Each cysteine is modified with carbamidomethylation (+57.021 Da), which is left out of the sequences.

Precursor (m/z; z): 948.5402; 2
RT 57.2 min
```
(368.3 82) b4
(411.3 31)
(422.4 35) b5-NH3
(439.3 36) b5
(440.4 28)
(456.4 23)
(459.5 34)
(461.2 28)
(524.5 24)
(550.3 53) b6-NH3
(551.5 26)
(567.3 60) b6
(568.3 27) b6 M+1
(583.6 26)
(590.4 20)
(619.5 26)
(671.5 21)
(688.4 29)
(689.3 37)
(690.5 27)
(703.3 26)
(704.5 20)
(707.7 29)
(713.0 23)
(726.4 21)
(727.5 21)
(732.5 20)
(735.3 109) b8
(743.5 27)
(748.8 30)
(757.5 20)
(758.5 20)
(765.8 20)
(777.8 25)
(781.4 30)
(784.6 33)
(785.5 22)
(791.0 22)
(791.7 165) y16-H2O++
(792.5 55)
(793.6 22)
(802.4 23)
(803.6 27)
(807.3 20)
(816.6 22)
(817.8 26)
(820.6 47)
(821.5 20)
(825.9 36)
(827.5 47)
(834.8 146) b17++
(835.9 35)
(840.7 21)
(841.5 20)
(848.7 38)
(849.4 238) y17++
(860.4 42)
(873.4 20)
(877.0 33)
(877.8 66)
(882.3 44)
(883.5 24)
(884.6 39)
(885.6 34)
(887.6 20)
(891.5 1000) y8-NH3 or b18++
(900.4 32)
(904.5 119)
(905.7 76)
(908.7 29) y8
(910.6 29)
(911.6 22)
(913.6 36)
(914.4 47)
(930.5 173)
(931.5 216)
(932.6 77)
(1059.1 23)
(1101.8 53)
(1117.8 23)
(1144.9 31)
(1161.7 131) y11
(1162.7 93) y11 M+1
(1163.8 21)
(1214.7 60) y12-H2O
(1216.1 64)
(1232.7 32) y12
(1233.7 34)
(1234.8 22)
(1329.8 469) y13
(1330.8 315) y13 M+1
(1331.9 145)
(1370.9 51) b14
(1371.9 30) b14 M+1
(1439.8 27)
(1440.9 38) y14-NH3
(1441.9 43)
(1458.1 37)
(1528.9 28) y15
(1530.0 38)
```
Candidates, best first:
  KAPAAQPAPGVRPEPTVLP | almost certain
Mods: none; Molecular formula: C86H142N24O24; Precursor error: +1.6 ppm; Explained intensity: 52%; Cleavages seen: 9 of 18; Peptide ends: one end was not made by the enzyme

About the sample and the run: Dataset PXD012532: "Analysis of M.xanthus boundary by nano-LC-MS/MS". Sample species: Myxococcus xanthus DK 1622. Proteomics of Myxococcus xanthus colony boundaries formed between wild-type DK1622 and the incompatible immunity mutant ΔMXAN_0049 on agar plates. Cells from the boundary zone are compared with cells from non-boundary interaction zones (DK1622 against DK1622 and ΔMXAN_0049 against ΔMXAN_0049), with three biological replicates each. Recorded for this sample: strain: DK1622; material: colony cells from interaction zone; medium: CTT agar (1.5%); pairing: wild type with wild type (non-boundary); genotype: wild type. The proteins were cleaved with trypsin. The measurements used LTQ Orbitrap Velos as the mass spectrometer and CID for fragmentation. MS2 resolution: low (0.5 m/z tolerance).